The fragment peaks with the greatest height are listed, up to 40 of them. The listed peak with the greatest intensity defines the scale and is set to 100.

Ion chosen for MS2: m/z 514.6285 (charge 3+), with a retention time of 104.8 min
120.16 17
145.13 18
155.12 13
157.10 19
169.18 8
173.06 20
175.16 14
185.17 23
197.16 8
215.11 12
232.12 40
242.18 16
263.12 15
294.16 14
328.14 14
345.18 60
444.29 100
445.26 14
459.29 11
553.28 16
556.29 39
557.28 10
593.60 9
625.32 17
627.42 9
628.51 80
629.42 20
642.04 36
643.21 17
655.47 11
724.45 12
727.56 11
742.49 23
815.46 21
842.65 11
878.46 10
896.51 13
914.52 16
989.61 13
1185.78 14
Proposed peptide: ATSPPVFDVLAVLGR
Est. probability: 0.99
Also possible: nothing close
Mods: none
Share of listed intensity explained: 73%
Bond coverage: 11 of 14
Protein match: Glutamate--tRNA ligase 1 (gltX1, A9W910)
Position in protein: 447-461
Stretches of unproven order: A1-T2, P5-V6, L10-A11
Fragment matches: F immonium = 120.16; a2 = 145.13; b2-H2O = 155.12; y1-H2O = 157.10; b2 = 173.06; y1 = 175.16; y2-NH3 = 215.11; y2 = 232.12; b3-H2O = 242.18; y3-NH3 = 328.14; y3 = 345.18; y4 = 444.29; y4 13C = 445.26; b6 = 553.28; y11++ = 593.60; y6 = 628.51; y6 13C = 629.42; y12++ = 642.04; y7 = 727.56; b8 = 815.46; y8 = 842.65; b9-H2O = 896.51; b9 = 914.52; y9 = 989.61; y11 = 1185.78

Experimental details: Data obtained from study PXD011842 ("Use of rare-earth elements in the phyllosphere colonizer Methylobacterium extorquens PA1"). Sampled organism(s): Methylorubrum extorquens PA1. Conditions of this sample: strain: PA1; material: bacterial cells. Peptides were produced with trypsin as the protease. Instrument = Orbitrap Fusion; fragmentation = HCD. MS2 resolution: low (0.5 m/z tolerance).